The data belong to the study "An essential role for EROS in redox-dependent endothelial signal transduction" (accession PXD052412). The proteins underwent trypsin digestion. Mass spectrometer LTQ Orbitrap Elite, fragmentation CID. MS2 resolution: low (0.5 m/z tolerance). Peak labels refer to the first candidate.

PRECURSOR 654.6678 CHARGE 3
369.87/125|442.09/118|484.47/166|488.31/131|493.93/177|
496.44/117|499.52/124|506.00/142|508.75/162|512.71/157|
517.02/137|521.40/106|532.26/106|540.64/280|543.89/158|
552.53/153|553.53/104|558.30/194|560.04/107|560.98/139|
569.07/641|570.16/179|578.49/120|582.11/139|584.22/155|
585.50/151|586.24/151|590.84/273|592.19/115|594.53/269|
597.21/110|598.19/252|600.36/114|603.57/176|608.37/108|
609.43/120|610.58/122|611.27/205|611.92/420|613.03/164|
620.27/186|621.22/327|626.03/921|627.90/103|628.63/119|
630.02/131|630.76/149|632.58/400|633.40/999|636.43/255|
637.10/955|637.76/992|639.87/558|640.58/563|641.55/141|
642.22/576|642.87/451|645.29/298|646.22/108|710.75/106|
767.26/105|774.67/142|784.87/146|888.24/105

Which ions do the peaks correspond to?
y4 = 496.44 | y5 +H = 633.40 | y9(2+) = 569.07 | b7 = 598.19 | y17(3+) or y10(2+) = 626.03

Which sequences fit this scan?
SGAPTALLDPRSYHTYGR
Assignment confidence: good
Other possibilities: n/a

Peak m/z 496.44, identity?
The m/z 496.44 peak is y4, meaning the last 4 residues (TYGR), charge 1+.